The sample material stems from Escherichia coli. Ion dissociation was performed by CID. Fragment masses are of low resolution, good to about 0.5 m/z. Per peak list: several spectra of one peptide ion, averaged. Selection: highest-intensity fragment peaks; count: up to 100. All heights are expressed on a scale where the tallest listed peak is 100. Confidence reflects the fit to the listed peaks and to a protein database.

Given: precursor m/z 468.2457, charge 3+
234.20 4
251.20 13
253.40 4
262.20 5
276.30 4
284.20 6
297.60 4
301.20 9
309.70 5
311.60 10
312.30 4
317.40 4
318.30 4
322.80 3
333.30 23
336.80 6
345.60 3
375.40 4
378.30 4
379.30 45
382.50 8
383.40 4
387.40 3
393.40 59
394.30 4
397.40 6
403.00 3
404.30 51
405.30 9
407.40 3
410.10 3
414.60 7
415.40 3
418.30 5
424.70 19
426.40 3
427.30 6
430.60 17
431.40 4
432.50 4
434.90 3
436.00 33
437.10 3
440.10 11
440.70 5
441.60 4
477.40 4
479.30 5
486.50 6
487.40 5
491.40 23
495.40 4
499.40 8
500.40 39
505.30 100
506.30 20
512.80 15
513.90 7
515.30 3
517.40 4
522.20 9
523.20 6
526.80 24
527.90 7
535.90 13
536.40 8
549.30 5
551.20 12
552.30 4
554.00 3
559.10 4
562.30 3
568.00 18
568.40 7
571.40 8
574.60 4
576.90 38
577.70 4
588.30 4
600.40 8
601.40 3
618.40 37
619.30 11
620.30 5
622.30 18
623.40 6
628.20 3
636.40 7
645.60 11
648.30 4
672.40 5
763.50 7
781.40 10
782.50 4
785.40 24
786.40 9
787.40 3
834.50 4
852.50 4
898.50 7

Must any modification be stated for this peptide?
No, none.

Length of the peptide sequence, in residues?
It has 12 residues.

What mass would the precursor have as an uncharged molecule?
The expression (m/z − 1.00728) × 3 evaluates to 1401.715 Da.

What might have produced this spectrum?
LHYHAYLTAASR
P(correct): 99%

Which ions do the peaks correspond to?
{"y(5)": 505.30, "b(6) 2+": 393.40, "y(4)": 404.30, "b(8) 2+": 500.40, "y(10) 2+": 576.90, "y(6)": 618.40, "b(6)": 785.40, "b(9)-H2O 2+": 526.80, "y(3)": 333.30, "b(8)-H2O 2+": 491.40, "y(5) isotope": 506.30, "y(10)-H2O 2+": 568.00, "b(5)": 622.30, "y(11) 3+": 430.60, "b(9) 2+": 535.90, "b(2)": 251.20, "b(4)": 551.20, "y(11) 2+": 645.60, "y(6) isotope": 619.30, "y(7)": 781.40, "b(5) 2+": 311.60, "y(4) isotope": 405.30, "b(6) isotope": 786.40, "b(7)": 898.50, "b(5) isotope": 623.40, "y(2)": 262.20, "y(8)": 852.50, "y(7) isotope": 782.50, "b(4) isotope": 552.30}

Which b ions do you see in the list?
b2, b4, b5, b6, b7, b8 and b9.